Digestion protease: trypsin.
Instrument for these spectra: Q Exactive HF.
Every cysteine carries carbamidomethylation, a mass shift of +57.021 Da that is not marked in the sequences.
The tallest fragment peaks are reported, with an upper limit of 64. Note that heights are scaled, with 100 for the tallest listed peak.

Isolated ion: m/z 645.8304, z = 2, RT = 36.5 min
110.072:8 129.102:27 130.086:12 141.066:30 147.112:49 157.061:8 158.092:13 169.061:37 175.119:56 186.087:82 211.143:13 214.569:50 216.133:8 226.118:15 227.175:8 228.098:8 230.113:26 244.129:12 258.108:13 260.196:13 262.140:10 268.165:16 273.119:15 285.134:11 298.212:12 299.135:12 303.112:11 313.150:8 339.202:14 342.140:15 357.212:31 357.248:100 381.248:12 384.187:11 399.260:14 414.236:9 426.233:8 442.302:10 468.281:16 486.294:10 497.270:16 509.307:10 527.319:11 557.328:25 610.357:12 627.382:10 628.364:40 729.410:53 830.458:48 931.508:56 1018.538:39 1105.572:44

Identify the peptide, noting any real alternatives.
ANSSTTTAAEPLK (confident, 99%)

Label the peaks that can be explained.
  147.112 y1+ +K
  260.196 y2+ +L
  357.248 y3+ +P
  486.294 y4+ +E
  557.328 y5+ +A
  628.364 y6+ +A
  729.410 y7+ +T
  830.458 y8+ +T
  931.508 y9+ +T
  1018.538 y10+ +S
  1105.572 y11+ +S
  186.087 b2+ +AN
  273.119 b3+ +S
  129.102 y1-H2O+
  130.086 y1-NH3+
  468.281 y4-H2O+
  610.357 y6-H2O+
  169.061 b2-NH3+
  342.140 b4-H2O+
  158.092 a2+
  211.143 internal PL
  226.118 internal TAA-H2O
  244.129 internal TAA

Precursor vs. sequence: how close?
Calculated m/z 645.8304 implies an error of 0.0 ppm.